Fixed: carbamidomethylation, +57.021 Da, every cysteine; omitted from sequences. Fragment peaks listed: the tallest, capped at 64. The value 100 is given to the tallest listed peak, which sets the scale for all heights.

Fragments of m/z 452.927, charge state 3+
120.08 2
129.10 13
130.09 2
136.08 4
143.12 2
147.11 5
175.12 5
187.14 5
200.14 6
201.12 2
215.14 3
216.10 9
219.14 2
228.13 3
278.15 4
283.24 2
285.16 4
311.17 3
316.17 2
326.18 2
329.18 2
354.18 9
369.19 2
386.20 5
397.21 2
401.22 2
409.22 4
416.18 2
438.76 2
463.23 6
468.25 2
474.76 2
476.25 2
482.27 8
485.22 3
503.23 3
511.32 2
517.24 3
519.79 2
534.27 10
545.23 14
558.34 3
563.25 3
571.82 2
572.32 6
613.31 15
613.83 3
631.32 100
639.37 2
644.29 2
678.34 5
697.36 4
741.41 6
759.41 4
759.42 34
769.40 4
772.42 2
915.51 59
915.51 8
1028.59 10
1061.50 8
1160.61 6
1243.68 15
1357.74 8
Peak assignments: 147.11 = y1+, 278.15 = y2+, 463.23 = y5+, 534.27 = y6+, 631.32 = y7+, 316.17 = y7++, 759.42 = y8+, 915.51 = y10+, 1028.59 = y11+, 571.82 = y12++, 1243.68 = y13+, 215.14 = b2+, 329.18 = b3+, 129.10 = y1-H2O+, 130.09 = y1-NH3+, 517.24 = y6-NH3+, 613.83 = y13-NH3++, 311.17 = b3-H2O+, 187.14 = a2+, 200.14 = NI-CO internal, 216.10 = TN internal, 228.13 = NI internal, 285.16 = NIG internal, 354.18 = PAGGA internal, 386.20 = TNIG internal, 485.22 = PAGGAM internal
Interpretation: ITNIGVKPAGGAMK, probability 0.99
Intensity explained: 57%
Bonds covered: 10 of 13
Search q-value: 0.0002
Precursor neutral mass: 1355.759 Da
Order not shown by the fragments: G5-V6, G10-A12

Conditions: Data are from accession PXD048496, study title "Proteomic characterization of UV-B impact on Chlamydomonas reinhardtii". Sample origin: Chlamydomonas reinhardtii. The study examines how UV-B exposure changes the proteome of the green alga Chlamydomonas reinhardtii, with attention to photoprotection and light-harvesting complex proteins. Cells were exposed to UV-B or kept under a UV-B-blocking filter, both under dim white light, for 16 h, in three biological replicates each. Conditions of this sample: material: cells, membrane-enriched pellet; treatment: UV-B; time: 16 h; medium: High Salt Medium. Protease: trypsin. Acquisition was done on Q Exactive HF.